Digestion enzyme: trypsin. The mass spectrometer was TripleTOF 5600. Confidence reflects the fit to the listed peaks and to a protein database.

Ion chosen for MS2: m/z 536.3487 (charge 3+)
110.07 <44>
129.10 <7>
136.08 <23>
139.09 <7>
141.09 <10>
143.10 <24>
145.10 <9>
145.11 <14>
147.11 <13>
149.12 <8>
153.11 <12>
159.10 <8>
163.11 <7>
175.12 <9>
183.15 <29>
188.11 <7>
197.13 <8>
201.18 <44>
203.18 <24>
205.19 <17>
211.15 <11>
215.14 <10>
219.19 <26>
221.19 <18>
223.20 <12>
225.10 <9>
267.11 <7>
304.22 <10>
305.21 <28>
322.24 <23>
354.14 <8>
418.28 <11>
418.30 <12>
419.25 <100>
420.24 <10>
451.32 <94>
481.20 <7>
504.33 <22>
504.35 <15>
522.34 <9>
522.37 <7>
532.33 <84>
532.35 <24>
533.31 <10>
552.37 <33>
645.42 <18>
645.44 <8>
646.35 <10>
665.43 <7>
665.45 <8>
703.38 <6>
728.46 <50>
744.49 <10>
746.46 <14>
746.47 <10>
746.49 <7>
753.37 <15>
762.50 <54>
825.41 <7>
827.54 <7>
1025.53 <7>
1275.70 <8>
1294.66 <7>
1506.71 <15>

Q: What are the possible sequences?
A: [iTRAQ8plex]-NIITVPLTK[iTRAQ8plex], 99%

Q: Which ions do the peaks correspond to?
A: [(451.32, "y1"), (552.37, "y2"), (665.45, "y3"), (762.50, "y4"), (419.25, "b1"), (532.33, "b2"), (645.42, "b3"), (746.47, "b4"), (744.49, "y4-H2O"), (728.46, "b4-H2O"), (827.54, "b5-H2O"), (504.35, "a2"), (183.15, "int(PL-CO)"), (211.15, "int(PL)"), (305.21, "cleaved tag")]

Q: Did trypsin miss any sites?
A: No site was missed.